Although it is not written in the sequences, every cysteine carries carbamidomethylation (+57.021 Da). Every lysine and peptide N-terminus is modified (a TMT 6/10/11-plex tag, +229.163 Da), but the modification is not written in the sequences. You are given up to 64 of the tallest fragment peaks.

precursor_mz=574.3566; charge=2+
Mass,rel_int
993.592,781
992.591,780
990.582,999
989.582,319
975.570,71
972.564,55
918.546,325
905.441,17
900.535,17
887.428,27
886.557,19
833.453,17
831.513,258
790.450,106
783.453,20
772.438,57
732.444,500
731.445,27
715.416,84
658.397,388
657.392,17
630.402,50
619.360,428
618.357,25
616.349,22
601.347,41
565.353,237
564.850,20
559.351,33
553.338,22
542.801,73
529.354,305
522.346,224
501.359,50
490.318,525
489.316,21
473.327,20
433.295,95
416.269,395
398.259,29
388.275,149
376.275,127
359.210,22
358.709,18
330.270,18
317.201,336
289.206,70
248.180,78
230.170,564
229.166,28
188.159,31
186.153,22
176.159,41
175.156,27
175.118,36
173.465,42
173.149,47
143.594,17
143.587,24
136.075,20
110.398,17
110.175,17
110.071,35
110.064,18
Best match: SVLEGGK
Estimated confidence: confident, 99%
Molecular formula: C45[13C]8H92N10[15N]2O15
Calculated mass: 1146.7014 Da
Intensity explained: 50%
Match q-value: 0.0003
Source protein: Electron transfer flavoprotein-ubiquinone oxidoreductase (CTHT_0042730, G0SAL7)
Location: 379-385
Species: Chaetomium thermophilum
Measured neutral mass: 1146.699 Da
Residues the ladder does not order: none
Interpreted peaks: 230.17 is intact tag, 289.21 is a1, 317.20 is b1, 376.28 is y1, 388.28 is a2, 398.26 is b2-H2O, 416.27 is b2, 433.30 is y2, 490.32 is y3, 501.36 is a3, 529.35 is b3, 565.35 is parent-H2O 2+, 601.35 is y4-H2O, 619.36 is y4, 630.40 is a4, 658.40 is b4, 715.42 is b5, 732.44 is y5, 772.44 is b6, 831.51 is y6

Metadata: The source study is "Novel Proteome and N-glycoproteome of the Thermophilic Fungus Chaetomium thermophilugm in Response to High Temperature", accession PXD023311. Source species: Thermochaetoides thermophila. Sample conditions: strain: CGMCC 3.17990; material: mycelium; medium: CCM medium; time: 3 days growth; temperature: 30, 50 and 55 °C mixed in one TMT set; fraction: 4. For digestion, trypsin was used. Recorded with HCD fragmentation (instrument: Q Exactive Plus).